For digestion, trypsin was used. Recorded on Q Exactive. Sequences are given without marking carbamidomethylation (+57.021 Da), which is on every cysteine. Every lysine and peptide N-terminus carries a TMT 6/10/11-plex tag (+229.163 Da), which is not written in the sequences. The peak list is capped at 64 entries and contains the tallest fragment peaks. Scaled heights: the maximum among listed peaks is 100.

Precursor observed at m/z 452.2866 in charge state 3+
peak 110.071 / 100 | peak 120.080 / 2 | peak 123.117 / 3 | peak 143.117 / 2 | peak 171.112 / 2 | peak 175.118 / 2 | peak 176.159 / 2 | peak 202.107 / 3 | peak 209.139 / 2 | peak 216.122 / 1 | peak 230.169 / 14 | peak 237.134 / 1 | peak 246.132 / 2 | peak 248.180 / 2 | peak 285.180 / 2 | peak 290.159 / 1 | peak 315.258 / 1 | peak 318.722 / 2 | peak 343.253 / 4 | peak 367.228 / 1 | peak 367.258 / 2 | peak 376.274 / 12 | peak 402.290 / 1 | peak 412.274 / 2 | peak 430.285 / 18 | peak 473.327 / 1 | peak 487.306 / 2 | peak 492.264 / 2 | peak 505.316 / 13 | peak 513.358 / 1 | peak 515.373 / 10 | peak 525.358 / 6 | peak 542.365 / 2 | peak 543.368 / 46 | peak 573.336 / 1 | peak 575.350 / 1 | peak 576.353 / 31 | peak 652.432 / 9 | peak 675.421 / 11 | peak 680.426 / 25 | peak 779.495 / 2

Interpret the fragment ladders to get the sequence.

The neutral mass is 1353.838 Da for the 3+ precursor at m/z 452.2866.

Start at 19.018 (water plus a proton) and follow the y series from the C-terminus:
y1 376.274: +357.256 = K(+229.16)
y2 505.316: +129.042 = E
y3 576.353: +71.037 = A
y4 675.421: +99.068 = V
From the final y ion to the whole peptide (MH+): 679.42 = an unread stretch

b series, N-terminal residue first, counted from a proton (1.007):
b1 343.253: +342.246 = L/I with the terminal +229.16
b2 430.285: +87.032 = S
b3 543.368: +113.083 = L/I
b4 680.426: +137.058 = H
b5 779.495: +99.069 = V
Last b ion to whole peptide (MH+, less water): 557.34 = an unread stretch

Answer: the peptide is LSLHVAEK, with calculated mass 1353.839 Da. Telling L from I takes more than these masses.

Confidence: 0.99
Assignments: 110.071 [Imm-H]; 543.368 [b3]; 576.353 [y3]; 680.426 [b4]; 430.285 [b2]; 230.169 [cleaved tag]; 505.316 [y2]; 376.274 [y1]; 675.421 [y4]; 515.373 [a3]; 652.432 [a4]; 525.358 [b3-H2O]; 343.253 [b1]; 209.139 [internal HV-CO]; 143.117 [internal VA-CO]; 412.274 [b2-H2O]; 171.112 [internal VA]; 779.495 [b5]; 487.306 [y2-H2O]; 237.134 [internal HV]; 402.290 [a2]; 315.258 [a1]